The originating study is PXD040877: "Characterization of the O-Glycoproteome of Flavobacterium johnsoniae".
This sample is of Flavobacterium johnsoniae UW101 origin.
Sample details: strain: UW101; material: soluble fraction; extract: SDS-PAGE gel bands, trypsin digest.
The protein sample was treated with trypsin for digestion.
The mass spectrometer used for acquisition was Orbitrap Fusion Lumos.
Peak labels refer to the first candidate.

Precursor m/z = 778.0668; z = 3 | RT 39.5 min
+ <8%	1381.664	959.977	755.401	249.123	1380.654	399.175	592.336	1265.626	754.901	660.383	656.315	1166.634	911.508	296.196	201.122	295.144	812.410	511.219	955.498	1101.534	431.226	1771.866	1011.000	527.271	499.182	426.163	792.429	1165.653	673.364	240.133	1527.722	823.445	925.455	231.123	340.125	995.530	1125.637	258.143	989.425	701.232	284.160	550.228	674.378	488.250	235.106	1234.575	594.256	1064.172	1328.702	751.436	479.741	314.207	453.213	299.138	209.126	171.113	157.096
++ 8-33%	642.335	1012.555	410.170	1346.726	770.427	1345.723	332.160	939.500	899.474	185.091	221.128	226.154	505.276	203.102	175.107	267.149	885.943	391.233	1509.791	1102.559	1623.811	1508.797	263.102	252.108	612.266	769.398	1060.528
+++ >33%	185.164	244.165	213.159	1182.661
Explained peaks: y2 +PK 244.165 | y3 +F 391.233 | y4 +N 505.276 | y5 +H 642.335 | y6 +K 770.427 | y7 +E 899.474 | y8 +L 1012.555 | y9 +L 1125.637 | y10 +G 1182.661 | y11 +Y 1345.723 | y11(2+) 673.364 | y12 +Y 1508.797 | y12(2+) 754.901 | y13 +D 1623.811 | y13(2+) 812.410 | y14(2+) +F 885.943 | y17(2+) +TTF 1060.528 | b2 +IV 213.159 | b3 +T 314.207 | y2-H2O 226.154 | y4-NH3 488.250 | y8-NH3 995.530 | y11-NH3 1328.702 | b3-H2O 296.196 | a2 185.164 | GL internal 171.113 | TT-CO internal 175.107 | TT-H2O internal 185.091 | VT internal 201.122 | TT internal 203.102 | TF-CO internal 221.128 | FD-CO internal 235.106 | EK-H2O internal 240.133 | TF internal 249.123 | HN internal 252.108 | EK internal 258.143 | FD internal 263.102 | FF-CO internal 267.149 | FF internal 295.144 | HNF internal 399.175 | FFD internal 410.170 | FDY internal 426.163 | DYYG internal 499.182 | TFFD internal 511.219 | KHNF internal 527.271 | y12(2+) iso1 755.401 | y11 iso1 1346.726 | y12 iso1 1509.791
Candidate: IVTTFFDYYGLLEKHNFPK, probability 99%
Molecular formula: C114H162N24O29 | Calculated mass: 2331.1940 Da | Mass error: -6.6 ppm | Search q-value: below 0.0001 | Protein's organism: Flavobacterium johnsoniae | Observed mass: 2331.179 Da